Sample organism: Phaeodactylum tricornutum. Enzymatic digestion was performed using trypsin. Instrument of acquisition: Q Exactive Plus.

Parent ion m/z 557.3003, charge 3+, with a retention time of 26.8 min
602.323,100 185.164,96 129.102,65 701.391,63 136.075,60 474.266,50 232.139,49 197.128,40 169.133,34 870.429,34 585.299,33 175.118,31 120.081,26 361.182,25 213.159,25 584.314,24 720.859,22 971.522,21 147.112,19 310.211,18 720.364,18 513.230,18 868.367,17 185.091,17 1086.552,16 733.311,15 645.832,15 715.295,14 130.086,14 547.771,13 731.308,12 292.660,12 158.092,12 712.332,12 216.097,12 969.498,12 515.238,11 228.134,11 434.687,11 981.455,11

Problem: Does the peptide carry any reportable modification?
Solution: No modification to report.

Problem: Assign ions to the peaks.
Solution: y(1) 175.118, y(2) 232.139, y(3) 361.182, y(4) 474.266, y(5) 602.323, y(6) 701.391, y(9) 971.522, y(10) 1086.552, b(2) 213.159, b(8) 870.429, b(9) 969.498, y(1)-NH3 158.092, y(5)-H2O 584.314, y(5)-NH3 585.299, y(5)-H2O^2 292.660, y(13)-H2O^2 720.364, y(13)-NH3^2 720.859, a(2) 185.164, int(VQ) 228.134

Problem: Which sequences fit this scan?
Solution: VIQDKDGNVVQLEGR [0.99]

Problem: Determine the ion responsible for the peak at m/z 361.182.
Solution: Identity of m/z 361.182: y(3) - the last 3 residues (EGR), charge 1+.

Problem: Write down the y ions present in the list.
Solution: y1, y2, y3, y4, y5, y6, y9 and y10.